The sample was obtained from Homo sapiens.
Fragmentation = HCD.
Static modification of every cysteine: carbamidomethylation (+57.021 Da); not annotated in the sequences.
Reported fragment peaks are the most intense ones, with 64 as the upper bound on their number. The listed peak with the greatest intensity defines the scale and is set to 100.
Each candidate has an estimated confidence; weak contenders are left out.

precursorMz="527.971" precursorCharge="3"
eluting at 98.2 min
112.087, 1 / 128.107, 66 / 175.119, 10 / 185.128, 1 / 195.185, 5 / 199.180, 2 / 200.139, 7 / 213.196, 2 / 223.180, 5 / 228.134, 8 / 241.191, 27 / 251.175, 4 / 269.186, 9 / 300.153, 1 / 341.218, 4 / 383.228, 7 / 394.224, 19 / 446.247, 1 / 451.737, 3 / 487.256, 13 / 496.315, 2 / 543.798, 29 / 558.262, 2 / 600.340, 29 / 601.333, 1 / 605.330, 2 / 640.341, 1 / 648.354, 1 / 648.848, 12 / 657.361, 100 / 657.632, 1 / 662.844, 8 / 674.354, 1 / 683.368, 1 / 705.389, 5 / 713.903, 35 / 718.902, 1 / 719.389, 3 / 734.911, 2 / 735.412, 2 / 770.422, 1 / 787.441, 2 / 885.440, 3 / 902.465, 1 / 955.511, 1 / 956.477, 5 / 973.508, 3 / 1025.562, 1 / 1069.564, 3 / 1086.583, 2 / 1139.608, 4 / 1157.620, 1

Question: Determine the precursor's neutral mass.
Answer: The value is 1580.891 Da, the product of (m/z − 1.00728) and 3.

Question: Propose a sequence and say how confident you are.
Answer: (ac)-LLNLLADLVERDR
Confidence: very high, 99%
Alternative assignments: none found

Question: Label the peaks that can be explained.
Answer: {"imm(R-17)": 112.09, "a1": 128.11, "y1": 175.12, "int. LA": 185.13, "int. LN-28": 200.14, "int. LN": 228.13, "a2": 241.19, "b2-18": 251.18, "b2": 269.19, "int. LAD": 300.15, "int. LNL": 341.22, "b3": 383.23, "y6^2": 394.22, "y3": 446.25, "y7^2": 451.74, "y8^2": 487.26, "b4": 496.32, "y9^2": 543.80, "y4-17": 558.26, "y10^2": 600.34, "y11-18^2": 648.35, "y11-17^2": 648.85, "y11^2": 657.36, "y5": 674.35, "y12-17^2": 705.39, "y12^2": 713.90, "y6": 787.44, "y7-17": 885.44, "y7": 902.47, "y8-17": 956.48, "y8": 973.51, "y9-17": 1069.56, "y9": 1086.58}